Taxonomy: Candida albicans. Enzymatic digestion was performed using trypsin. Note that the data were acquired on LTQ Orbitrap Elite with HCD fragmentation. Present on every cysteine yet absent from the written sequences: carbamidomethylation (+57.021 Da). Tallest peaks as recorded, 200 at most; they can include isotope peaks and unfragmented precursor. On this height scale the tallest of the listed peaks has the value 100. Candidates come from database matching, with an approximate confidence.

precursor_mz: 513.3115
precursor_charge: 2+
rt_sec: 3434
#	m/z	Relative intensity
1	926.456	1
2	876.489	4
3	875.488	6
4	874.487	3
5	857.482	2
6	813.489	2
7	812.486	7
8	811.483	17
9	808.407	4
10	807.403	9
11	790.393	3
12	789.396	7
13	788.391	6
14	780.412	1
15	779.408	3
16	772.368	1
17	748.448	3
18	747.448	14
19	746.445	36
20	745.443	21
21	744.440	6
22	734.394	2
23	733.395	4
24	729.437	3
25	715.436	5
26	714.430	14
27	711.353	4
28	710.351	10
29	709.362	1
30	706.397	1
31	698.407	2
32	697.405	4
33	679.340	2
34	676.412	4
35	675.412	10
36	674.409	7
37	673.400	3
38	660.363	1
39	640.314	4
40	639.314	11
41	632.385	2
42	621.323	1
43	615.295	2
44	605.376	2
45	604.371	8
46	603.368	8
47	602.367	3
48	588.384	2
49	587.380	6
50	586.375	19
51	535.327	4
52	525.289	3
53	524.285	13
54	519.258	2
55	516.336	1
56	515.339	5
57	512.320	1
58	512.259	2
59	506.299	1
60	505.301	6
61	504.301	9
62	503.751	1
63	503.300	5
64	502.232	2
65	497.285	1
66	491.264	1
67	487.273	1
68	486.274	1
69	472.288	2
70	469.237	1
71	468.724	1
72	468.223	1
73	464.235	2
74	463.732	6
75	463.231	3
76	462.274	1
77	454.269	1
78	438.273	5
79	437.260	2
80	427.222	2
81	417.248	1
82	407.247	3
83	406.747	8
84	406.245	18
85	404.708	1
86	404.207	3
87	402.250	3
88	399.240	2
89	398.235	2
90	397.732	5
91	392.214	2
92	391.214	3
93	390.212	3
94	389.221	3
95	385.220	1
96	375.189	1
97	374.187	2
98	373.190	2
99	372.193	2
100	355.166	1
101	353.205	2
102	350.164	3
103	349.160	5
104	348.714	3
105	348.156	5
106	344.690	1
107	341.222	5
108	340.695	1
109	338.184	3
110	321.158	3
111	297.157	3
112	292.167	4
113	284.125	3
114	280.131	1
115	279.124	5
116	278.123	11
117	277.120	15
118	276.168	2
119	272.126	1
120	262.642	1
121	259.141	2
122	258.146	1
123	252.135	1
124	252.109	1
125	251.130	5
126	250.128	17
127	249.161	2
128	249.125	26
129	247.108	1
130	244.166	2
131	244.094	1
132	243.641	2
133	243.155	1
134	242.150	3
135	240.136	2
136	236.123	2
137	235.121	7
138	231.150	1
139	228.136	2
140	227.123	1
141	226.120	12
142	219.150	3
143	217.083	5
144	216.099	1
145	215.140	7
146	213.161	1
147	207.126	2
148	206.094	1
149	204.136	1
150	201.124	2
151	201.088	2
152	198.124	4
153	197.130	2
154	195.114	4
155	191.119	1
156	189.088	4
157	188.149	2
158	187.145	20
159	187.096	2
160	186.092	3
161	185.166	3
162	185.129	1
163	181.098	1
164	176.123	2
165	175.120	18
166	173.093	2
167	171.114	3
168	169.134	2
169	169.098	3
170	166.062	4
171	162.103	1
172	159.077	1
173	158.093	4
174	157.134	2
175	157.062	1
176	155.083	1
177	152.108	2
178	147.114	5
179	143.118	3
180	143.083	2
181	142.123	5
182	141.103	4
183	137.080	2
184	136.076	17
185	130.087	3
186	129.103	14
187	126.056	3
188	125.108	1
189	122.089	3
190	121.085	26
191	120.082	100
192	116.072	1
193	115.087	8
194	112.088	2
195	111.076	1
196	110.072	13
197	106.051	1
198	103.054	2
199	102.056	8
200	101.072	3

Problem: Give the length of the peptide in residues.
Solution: Number of residues: 9.

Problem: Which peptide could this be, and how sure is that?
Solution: LTPQAINIR (prob. 0.99)

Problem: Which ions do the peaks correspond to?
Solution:
Imm-Q	101.072
Imm-R-NH3	112.088
y1-NH3	158.093
y1	175.120
y1 13C	176.123
a2	187.145
a2 13C	188.149
b2-H2O	197.130
b2	215.140
internal PQA	297.157
internal INI	341.222
y3-NH3	385.220
y7-NH3 2+	397.732
y7-NH3 2+ 13C	398.235
y3	402.250
y7 2+	406.245
y7 2+ 13C	406.747
y7 2+ 13C2	407.247
precursor-H2O 2+	504.301
y5	586.375
y5 13C	587.380
y5 13C2	588.384
y6-NH3	697.405
y6-NH3 13C	698.407
y6	714.430
y6 13C	715.436
y7	811.483
y7 13C	812.486
y7 13C2	813.489
Apparently also in the isolation window: TLKENFPADSVYR, 3+, precursor 513.93. Ions: y2 338.184, y4 524.285, y5 639.314, y6 710.351, b6 733.395, y7 807.403